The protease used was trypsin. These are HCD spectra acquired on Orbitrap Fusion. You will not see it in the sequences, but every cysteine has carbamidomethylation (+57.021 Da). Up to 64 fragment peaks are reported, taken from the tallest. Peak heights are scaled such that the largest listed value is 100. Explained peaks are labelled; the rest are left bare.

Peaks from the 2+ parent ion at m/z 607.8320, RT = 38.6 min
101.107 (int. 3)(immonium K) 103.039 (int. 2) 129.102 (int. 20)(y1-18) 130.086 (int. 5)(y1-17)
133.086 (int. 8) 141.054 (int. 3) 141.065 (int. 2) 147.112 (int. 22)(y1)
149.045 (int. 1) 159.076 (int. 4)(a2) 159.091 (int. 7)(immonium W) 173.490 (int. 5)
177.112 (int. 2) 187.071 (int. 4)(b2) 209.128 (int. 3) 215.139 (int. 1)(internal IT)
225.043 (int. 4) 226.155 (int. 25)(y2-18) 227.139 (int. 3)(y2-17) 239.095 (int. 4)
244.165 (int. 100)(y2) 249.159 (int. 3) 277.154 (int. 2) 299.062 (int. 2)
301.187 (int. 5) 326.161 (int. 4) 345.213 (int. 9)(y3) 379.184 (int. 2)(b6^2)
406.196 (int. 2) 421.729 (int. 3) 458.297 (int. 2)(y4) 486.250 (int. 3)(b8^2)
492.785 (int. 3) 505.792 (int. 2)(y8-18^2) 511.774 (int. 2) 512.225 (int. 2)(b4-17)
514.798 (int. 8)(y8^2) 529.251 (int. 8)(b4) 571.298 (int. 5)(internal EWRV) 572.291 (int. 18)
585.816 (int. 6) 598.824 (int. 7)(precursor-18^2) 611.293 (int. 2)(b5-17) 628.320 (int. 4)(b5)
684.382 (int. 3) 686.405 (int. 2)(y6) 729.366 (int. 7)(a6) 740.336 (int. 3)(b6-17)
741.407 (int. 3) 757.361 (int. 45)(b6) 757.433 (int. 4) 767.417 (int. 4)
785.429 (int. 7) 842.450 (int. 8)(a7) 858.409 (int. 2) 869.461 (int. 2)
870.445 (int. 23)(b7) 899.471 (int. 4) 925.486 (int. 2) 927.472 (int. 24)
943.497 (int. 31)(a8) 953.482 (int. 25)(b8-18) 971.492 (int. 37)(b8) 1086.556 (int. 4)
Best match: GEWRVEITPK
ID confidence: 0.99
Next best: nothing close
Modifications: none; Formula: C55H87N15O16; Monoisotopic mass: 1213.6455 Da; Explained intensity: 75%; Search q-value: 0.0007; Stretches of unproven order: G1-E2, W3-R4